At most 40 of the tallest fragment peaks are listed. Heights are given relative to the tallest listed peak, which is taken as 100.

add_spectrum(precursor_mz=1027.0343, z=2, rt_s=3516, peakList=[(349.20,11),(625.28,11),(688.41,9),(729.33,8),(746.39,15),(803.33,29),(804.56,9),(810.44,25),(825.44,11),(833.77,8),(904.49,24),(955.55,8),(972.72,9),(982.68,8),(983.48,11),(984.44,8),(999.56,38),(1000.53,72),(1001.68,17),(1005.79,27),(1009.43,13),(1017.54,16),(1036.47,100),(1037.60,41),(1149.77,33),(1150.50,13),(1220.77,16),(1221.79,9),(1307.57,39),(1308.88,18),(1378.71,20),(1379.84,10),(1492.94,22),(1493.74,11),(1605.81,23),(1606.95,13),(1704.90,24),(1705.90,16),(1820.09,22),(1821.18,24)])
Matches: {"[+57.0215]-YKVLNASAIPEGQYIDSK": 0.45, "YK[+57.0215]VLNASAIPEGQYIDSK": 0.25, "anything else": 0.30}
These differ only in where the modification sits.
Precursor neutral mass: 2052.054 Da
Matched peaks for the first candidate:
y3 or b2	349.20
y5	625.28
b6-NH3	729.33
b6	746.39
y15²⁺	803.33
y7	810.44
b8	904.49
b9-H2O	999.56
b9-NH3	1000.53
b9-NH3 isotope	1001.68
b9	1017.54
y9	1036.47
y9 isotope	1037.60
y10	1149.77
y11	1220.77
y11 isotope	1221.79
y12	1307.57
y13	1378.71
y13 isotope	1379.84
y15	1605.81
y15 isotope	1606.95
y16 or b15	1704.90

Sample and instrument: The sample was sourced from Mus musculus. Digestion enzyme: trypsin. The instrument used was LTQ Orbitrap Elite. Fragment masses are of low resolution, good to about 0.5 m/z.